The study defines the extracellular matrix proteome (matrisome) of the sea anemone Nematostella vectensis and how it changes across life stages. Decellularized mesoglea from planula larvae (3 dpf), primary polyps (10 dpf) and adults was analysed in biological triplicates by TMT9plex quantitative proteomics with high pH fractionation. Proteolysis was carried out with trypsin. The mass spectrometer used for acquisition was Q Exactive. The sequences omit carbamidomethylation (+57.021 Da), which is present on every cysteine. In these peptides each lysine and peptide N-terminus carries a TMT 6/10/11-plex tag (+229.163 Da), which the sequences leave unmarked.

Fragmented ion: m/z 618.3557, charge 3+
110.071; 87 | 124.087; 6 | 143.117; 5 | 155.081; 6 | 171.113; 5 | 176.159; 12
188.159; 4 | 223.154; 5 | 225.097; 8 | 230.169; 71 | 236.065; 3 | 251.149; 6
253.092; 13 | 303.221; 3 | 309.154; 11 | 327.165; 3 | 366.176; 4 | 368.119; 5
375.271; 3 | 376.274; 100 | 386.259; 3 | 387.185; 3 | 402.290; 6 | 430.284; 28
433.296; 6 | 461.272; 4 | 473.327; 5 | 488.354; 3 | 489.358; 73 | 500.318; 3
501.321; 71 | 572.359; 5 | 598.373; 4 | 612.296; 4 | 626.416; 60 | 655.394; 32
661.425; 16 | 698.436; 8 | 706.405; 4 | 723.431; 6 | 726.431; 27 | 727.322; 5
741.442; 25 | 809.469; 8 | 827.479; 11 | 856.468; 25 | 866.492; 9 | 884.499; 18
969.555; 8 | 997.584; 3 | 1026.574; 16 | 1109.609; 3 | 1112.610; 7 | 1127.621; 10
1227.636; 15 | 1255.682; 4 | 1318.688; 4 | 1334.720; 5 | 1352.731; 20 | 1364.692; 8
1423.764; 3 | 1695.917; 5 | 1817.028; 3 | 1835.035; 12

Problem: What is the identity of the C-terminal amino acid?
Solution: Lysine, written K.

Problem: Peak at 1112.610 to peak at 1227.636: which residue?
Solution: The residue matching the gap of 115.026 is aspartate (D), residue mass 115.027.

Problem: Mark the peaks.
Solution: imm. H (110.071) | internal-VA-CO (143.117) | internal-PG (155.081) | internal-VA (171.113) | internal-HL-CO (223.154) | internal-DH-CO (225.097) | intact tag (230.169) | internal-HL (251.149) | internal-DH (253.092) | a1 (303.221) | internal-PGAT (327.165) | internal-DHL (366.176) | internal-DDH (368.119) | y1 (376.274) | internal-TGLD (387.185) | a2 (402.290) | b2 (430.284) | a3 (473.327) | y2 (489.358) | b3 (501.321) | b4 (598.373) | y3 (626.416) | b5 (655.394) | a6 (698.436) | y4-H2O (723.431) | b6 (726.431) | y4 (741.442) | b7-H2O (809.469) | b7 (827.479) | y5 (856.468) | b8-H2O (866.492) | b8 (884.499) | y6 (969.555) | b9 (997.584) | y7 (1026.574) | y8-H2O (1109.609) | b10 (1112.610) | y8 (1127.621) | b11 (1227.636) | y10 (1255.682) | y11-H2O (1334.720) | y11 (1352.731) | b12 (1364.692) | y12 (1423.764)

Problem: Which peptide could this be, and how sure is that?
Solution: {"TVAPGATGLDDHLK": "99%"}

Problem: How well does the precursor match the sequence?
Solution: The calculated m/z is 618.3559, so the error is -0.4 ppm.